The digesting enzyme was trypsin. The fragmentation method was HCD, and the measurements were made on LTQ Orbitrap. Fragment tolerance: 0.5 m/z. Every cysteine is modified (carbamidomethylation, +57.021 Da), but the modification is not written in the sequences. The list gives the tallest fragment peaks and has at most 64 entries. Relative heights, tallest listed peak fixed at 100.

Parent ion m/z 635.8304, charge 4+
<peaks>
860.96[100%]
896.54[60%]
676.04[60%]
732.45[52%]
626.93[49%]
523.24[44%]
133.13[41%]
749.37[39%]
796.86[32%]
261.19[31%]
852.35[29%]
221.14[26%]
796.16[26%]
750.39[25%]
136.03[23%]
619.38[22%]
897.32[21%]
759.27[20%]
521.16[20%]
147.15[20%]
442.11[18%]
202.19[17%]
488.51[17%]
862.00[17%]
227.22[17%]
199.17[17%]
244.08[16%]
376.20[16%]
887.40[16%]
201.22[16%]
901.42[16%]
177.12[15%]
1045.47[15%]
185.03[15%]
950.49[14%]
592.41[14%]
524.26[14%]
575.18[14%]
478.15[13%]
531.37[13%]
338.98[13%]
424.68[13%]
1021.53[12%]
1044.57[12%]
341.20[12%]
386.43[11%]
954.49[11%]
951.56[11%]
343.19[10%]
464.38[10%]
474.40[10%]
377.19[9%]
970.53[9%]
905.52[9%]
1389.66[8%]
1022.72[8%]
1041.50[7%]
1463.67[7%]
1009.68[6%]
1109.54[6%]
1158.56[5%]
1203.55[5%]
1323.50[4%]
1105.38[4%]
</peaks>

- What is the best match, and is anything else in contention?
  1. SNIDKLEGDHQLIQEALIFDNK (prob. 0.99)

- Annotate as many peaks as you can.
  860.96 is b15++, 896.54 is b16++, 676.04 is b12++, 732.45 is b13++, 523.24 is y4+, 749.37 is y6+, 796.86 is b14++, 261.19 is y2+, 619.38 is b11++ or y5-NH3+, 147.15 is y1+, 202.19 is b2+, 244.08 is y2-NH3+, 376.20 is y3+, 185.03 is b2-NH3+, 524.26 is y4+ M+1, 531.37 is b14+++, 954.49 is b9-H2O+, 1463.67 is b13+, 1009.68 is b18++, 1109.54 is b10+, 1105.38 is y19-NH3++

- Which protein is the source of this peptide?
  Actinin alpha 3b (actn3b, Q8AX99), residues 694 to 715.

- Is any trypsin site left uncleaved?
  Yes, 1; the enzyme did not cut after K5.

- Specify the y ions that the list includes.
  y1, y2, y3, y4 and y6.

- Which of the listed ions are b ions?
  b2, b10, b12, b13, b14, b15, b16 and b18.